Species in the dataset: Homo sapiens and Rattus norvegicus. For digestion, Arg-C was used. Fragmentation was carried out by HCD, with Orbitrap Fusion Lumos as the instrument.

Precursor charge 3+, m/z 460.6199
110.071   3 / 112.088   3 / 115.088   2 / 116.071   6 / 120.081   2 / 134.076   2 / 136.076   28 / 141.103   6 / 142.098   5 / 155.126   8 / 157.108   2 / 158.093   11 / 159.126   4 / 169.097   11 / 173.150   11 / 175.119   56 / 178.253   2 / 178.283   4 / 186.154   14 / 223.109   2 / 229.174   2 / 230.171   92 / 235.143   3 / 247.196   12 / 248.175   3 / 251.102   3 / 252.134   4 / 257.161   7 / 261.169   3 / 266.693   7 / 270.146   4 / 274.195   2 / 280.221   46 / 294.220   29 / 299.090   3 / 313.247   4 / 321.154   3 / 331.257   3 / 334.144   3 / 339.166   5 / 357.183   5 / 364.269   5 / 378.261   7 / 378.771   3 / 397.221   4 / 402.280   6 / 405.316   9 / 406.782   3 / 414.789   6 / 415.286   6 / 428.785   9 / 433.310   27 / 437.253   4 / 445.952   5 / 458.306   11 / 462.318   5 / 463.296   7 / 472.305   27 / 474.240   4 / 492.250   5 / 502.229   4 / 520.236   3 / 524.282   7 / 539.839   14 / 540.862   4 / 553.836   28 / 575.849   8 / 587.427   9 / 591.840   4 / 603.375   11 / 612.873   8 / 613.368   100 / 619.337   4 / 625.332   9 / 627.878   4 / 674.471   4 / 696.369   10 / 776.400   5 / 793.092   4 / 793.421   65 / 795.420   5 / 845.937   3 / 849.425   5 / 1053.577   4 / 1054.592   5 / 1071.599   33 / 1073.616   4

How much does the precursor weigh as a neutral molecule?
Evaluating 3 × (m/z − 1.00728) gives 1378.838 Da.

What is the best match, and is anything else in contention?
[TMT6plex]-K[TMT6plex]PATSYVR (0.99)

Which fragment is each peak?
ion	m/z
y1	175.119
y3	437.253
y4	524.282
y5	625.332
y6	696.369
y7	793.421
y7(2+)	397.221
b1	587.427
b1(2+)	294.220
b3(2+)	378.261
b4(2+)	428.785
b5(2+)	472.305
b6(2+)	553.836
b7(2+)	603.375
y1-H2O	157.108
y1-NH3	158.093
y2-NH3	257.161
y7-NH3	776.400
b5-H2O(2+)	463.296
internal PAT-H2O	252.134
internal PAT	270.146
imm R-NH3	112.088
imm Y	136.076
intact tag	230.171

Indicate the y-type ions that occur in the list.
y1, y3, y4, y5, y6 and y7.